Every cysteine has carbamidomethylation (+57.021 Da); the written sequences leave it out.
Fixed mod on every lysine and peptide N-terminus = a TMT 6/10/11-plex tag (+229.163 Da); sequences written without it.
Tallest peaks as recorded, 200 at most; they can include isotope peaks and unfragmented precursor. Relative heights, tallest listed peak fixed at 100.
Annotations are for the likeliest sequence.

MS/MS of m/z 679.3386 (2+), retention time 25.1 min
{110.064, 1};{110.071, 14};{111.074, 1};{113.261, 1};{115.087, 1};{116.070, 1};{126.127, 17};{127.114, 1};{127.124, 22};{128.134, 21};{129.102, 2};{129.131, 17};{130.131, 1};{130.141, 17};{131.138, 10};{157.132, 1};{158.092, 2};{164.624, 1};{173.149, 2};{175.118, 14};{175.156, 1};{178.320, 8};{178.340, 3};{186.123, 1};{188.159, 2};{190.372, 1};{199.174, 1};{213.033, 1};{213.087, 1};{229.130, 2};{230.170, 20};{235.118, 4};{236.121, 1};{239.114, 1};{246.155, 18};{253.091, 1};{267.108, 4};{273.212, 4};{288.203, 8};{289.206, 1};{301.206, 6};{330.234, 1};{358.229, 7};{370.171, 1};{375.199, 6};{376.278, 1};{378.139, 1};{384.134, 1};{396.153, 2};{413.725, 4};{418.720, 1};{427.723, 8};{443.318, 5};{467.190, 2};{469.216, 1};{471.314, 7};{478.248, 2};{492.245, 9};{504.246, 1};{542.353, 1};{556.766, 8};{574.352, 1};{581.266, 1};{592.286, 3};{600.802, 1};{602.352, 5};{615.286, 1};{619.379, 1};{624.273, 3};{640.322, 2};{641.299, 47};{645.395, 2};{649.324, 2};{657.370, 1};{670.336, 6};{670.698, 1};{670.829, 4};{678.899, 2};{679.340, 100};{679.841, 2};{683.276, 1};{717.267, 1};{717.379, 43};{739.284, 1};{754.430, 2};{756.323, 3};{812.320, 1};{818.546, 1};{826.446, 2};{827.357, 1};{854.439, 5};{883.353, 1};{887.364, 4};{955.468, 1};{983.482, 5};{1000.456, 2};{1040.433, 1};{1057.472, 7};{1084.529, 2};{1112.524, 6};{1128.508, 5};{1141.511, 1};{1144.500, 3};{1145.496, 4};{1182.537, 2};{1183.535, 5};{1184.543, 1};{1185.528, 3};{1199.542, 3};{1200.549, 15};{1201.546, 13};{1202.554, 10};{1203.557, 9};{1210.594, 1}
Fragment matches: 110.07 immonium H, 111.07 immonium H iso1, 126.13 reporter ion, 127.12 reporter ion, 128.13 reporter ion, 129.13 reporter ion, 130.13 reporter ion, 130.14 reporter ion, 131.14 reporter ion, 158.09 y_1-NH3, 175.12 y_1, 229.13 y_2-NH3, 230.17 tag ion, 239.11 int HE-CO, 246.16 y_2, 253.09 int DH, 267.11 int HE, 273.21 a_1, 301.21 b_1, 330.23 a_2, 358.23 b_2, 375.20 y_3, 378.14 int HEE-H2O, 384.13 int MDH, 396.15 int HEE, 418.72 b_6-H2O++, 427.72 b_6++, 443.32 a_3, 467.19 int HEEA, 471.31 b_3, 492.25 b_7++, 504.25 y_4, 556.77 b_8++, 592.29 b_9++, 602.35 b_4, 624.27 y_5-NH3, 641.30 y_5, 670.34 p-H2O++, 670.83 p-NH3++, 679.34 p++, 679.84 p++ iso1, 717.38 b_5, 756.32 y_6, 826.45 a_6, 854.44 b_6, 887.36 y_7, 983.48 b_7, 1000.46 y_8, 1057.47 y_9, 1084.53 a_8, 1112.52 b_8
Candidate: AGIMDHEEAR 99%
Modified residues: only the fixed ones; Mass error: -2.4 ppm; Explained intensity: 76%; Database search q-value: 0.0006

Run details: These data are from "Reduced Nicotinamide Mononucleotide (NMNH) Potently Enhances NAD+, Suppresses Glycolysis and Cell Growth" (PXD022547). The analysed material came from Homo sapiens. Conditions of this sample: material: cultured cells. The peptides result from digestion with trypsin. Instrument: Orbitrap Fusion Lumos, HCD.